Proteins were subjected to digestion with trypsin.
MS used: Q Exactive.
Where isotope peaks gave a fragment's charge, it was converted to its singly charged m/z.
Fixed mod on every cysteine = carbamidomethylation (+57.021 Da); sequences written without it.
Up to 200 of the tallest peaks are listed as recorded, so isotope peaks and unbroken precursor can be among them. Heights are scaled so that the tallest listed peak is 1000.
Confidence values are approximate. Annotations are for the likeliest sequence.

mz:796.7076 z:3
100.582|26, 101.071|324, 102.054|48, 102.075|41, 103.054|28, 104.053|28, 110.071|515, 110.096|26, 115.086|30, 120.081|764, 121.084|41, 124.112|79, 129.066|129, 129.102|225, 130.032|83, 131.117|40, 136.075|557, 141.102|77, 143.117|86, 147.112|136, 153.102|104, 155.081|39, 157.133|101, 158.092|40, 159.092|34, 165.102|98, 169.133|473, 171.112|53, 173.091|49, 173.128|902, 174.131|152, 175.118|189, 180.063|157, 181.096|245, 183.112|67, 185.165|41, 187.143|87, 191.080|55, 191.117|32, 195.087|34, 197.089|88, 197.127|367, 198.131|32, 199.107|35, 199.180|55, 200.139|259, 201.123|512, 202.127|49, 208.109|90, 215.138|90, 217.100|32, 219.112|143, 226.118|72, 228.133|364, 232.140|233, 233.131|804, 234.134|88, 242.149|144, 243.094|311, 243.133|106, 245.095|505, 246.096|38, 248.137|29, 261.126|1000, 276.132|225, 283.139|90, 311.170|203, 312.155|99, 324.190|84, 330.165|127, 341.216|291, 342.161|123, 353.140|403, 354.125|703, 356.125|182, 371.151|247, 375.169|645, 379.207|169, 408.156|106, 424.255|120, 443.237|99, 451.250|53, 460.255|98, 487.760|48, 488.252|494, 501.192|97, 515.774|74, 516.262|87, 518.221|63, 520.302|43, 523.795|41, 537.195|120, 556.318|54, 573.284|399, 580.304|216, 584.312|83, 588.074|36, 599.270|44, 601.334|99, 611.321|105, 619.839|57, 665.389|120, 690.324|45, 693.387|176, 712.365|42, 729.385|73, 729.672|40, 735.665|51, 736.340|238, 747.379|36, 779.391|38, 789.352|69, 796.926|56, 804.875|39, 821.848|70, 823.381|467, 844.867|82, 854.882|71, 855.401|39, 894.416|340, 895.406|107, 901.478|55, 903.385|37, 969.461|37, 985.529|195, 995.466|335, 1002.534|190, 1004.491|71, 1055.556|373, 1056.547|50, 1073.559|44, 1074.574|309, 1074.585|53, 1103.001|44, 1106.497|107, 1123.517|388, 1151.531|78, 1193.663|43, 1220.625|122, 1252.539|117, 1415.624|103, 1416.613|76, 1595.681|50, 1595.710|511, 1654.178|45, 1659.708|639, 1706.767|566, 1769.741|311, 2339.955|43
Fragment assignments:
mz,ion
175.118,y1
232.140,y2
379.207,y3
516.262,y4
573.284,y5
736.340,y6
823.381,y7
894.416,y8
995.466,y9
1123.517,y10
1415.624,y12
1659.708,y14
261.126,b2
375.169,b3
488.252,b4
601.334,b5
729.385,b6
158.092,y1-NH3
1106.497,y10-NH3
1595.710,y14-CH4SO
821.848,y14-NH3^2
1769.741,y15-H2O
197.127,b2-CH4SO
311.170,b3-CH4SO
424.255,b4-CH4SO
584.312,b5-NH3
712.365,b6-NH3
233.131,a2
460.255,a4
341.216,int LNL
408.156,int PM[+15.9949]Y
537.195,int PM[+15.9949]YE
101.071,Q immonium
102.054,E immonium
104.053,M immonium
110.071,H immonium
120.081,F immonium
136.075,Y immonium
102.075,Q immonium 13C
121.084,F immonium 13C
198.131,b2-CH4SO 13C
234.134,a2 13C
Best candidate: M[+15.9949]LNLLQPM[+15.9949]YEQTASYGHFGR (0.99)
Elemental formula: C105H158N28O32S2; Bond coverage: 16 of 19; Order not fixed by the main ion series: M1-L2, P7-M8, Y9-E10